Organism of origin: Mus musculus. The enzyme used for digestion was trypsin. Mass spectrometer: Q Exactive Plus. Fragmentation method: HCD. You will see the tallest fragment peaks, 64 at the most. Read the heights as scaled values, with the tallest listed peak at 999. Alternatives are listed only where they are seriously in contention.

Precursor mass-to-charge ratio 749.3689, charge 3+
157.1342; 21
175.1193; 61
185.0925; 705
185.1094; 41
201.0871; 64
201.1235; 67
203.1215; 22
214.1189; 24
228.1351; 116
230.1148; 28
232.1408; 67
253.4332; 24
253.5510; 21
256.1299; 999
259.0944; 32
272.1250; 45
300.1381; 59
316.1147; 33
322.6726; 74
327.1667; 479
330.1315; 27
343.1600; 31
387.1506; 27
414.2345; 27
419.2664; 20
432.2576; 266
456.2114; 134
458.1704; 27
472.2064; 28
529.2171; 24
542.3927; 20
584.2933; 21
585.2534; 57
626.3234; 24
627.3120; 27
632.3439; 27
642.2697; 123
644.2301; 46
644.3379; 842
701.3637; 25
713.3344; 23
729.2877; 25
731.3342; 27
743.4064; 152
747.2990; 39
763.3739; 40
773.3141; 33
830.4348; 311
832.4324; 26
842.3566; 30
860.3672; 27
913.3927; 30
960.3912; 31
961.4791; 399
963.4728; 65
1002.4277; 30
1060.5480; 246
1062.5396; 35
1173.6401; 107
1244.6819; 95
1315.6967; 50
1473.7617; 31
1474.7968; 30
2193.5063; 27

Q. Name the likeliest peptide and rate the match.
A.
1) (+42.01)-AAAAEEGMSAAALVMSVPDSIGR (0.99)

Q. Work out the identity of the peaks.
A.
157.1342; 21 [unassigned]
175.1193; 61 [y1]
185.0925; 705 [b2]
185.1094; 41 [unassigned]
201.0871; 64 [internal AE]
201.1235; 67 [internal SI]
203.1215; 22 [unassigned]
214.1189; 24 [internal AAA]
228.1351; 116 [a3]
230.1148; 28 [internal SAA]
232.1408; 67 [y2]
253.4332; 24 [unassigned]
253.5510; 21 [unassigned]
256.1299; 999 [b3]
259.0944; 32 [internal EE]
272.1250; 45 [internal AAE]
300.1381; 59 [unassigned]
316.1147; 33 [internal EEG]
322.6726; 74 [y6^2+]
327.1667; 479 [b4]
330.1315; 27 [internal AEE]
343.1600; 31 [internal AAAE]
387.1506; 27 [internal AEEG]
414.2345; 27 [unassigned]
419.2664; 20 [unassigned]
432.2576; 266 [y4]
456.2114; 134 [b5]
458.1704; 27 [unassigned]
472.2064; 28 [unassigned]
529.2171; 24 [unassigned]
542.3927; 20 [unassigned]
584.2933; 21 [unassigned]
585.2534; 57 [b6]
626.3234; 24 [y6-H2O]
627.3120; 27 [y6-NH3]
632.3439; 27 [unassigned]
642.2697; 123 [b7]
644.2301; 46 [unassigned]
644.3379; 842 [y6]
701.3637; 25 [unassigned]
713.3344; 23 [unassigned]
729.2877; 25 [unassigned]
731.3342; 27 [unassigned]
743.4064; 152 [y7]
747.2990; 39 [unassigned]
763.3739; 40 [unassigned]
773.3141; 33 [b8]
830.4348; 311 [y8]
832.4324; 26 [unassigned]
842.3566; 30 [unassigned]
860.3672; 27 [unassigned]
913.3927; 30 [unassigned]
960.3912; 31 [unassigned]
961.4791; 399 [y9]
963.4728; 65 [unassigned]
1002.4277; 30 [b11]
1060.5480; 246 [y10]
1062.5396; 35 [unassigned]
1173.6401; 107 [y11]
1244.6819; 95 [unassigned]
1315.6967; 50 [y13]
1473.7617; 31 [unassigned]
1474.7968; 30 [unassigned]
2193.5063; 27 [unassigned]

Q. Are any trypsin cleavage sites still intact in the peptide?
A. There are none.